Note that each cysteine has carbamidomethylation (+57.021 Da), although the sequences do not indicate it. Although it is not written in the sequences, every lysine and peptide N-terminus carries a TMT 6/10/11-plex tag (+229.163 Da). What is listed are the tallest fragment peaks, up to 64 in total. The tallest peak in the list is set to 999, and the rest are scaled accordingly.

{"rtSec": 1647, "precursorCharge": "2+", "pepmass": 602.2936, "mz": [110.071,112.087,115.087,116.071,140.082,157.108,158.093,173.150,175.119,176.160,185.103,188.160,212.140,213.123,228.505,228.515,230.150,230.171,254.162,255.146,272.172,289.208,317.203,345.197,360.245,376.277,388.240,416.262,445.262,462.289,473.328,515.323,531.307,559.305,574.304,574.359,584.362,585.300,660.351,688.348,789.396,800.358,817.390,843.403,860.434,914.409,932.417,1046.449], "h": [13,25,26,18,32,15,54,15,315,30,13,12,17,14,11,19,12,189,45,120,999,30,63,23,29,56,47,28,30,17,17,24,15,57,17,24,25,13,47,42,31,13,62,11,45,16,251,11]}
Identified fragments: 272.172 [y2], 175.119 [y1], 932.417 [b7], 230.171 [tag ion], 255.146 [y2-NH3], 317.203 [b1], 817.390 [b6], 559.305 [b4], 158.093 [y1-NH3], 660.351 [a5], 388.240 [b2], 254.162 [y2-H2O], 688.348 [b5], 789.396 [a6], 445.262 [b3], 289.208 [a1], 360.245 [a2], 112.087 [R-NH3 immonium], 914.409 [b7-H2O], 531.307 [a4], 157.108 [y1-H2O], 800.358 [b6-NH3]
Sequence: SAGNEEDPR (confident, 99%)
Modified residues: only the fixed ones; Chemical formula: C45[13C]4H79N14[15N]O20; Calculated monoisotopic mass: 1202.5730 Da; Precursor mass error: -0.3 ppm; Explained intensity: 82%; Cleavages seen: 8 of 8; Protein: Endopolyphosphatase (PPN1, Q04119); Protein positions: 204-212; Taxon: Saccharomyces cerevisiae

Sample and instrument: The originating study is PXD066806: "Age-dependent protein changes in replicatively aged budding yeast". The biological source of the sample is Saccharomyces cerevisiae. The study asks which nuclear proteins change in abundance in the earliest stages of replicative aging in budding yeast. Nuclei from young daughter cells (about 0-2 generations) and moderately aged mother cells (about 6-7 generations) from mini-chemostat aging devices were compared by TMT proteomics, with 5 biological replicates per group multiplexed together. Recorded for this sample: strain: BY4743 (diploid); material: isolated nuclei. Protein digestion was performed with trypsin. MS used: Q Exactive.